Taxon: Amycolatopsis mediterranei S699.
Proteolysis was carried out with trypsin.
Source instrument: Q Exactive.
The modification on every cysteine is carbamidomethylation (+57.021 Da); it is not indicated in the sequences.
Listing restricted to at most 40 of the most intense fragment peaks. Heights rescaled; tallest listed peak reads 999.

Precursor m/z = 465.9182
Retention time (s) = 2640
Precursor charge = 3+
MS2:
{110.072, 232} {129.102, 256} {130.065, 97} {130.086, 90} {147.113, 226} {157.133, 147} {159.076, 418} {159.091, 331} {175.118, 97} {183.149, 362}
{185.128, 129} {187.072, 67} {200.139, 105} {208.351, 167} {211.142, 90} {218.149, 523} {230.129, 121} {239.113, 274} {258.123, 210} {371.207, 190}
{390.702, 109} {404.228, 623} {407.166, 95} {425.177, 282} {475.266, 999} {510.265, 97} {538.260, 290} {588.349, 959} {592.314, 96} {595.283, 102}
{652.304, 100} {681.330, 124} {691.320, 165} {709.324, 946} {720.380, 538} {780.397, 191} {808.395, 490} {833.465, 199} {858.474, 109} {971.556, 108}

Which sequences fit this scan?
DATHLGGGVLAWAK
Assignment confidence: 99%

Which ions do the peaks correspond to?
| m/z | ion |
|---|---|
| 110.072 | imm H |
| 129.102 | y1-H2O |
| 130.086 | y1-NH3 |
| 147.113 | y1 |
| 157.133 | int. LA-CO |
| 159.076 | a2 |
| 159.091 | imm W |
| 185.128 | int. LA |
| 187.072 | b2 |
| 200.139 | y2-H2O |
| 218.149 | y2 |
| 230.129 | int. AW-CO |
| 239.113 | int. TH |
| 258.123 | int. AW |
| 371.207 | int. LAW |
| 404.228 | y3 |
| 407.166 | b4-H2O |
| 425.177 | b4 |
| 475.266 | y4 |
| 510.265 | a5 |
| 538.260 | b5 |
| 588.349 | y5 |
| 595.283 | b6 |
| 652.304 | b7 |
| 681.330 | a8 |
| 691.320 | b8-H2O |
| 709.324 | b8 |
| 780.397 | a9 |
| 808.395 | b9 |
| 858.474 | y9 |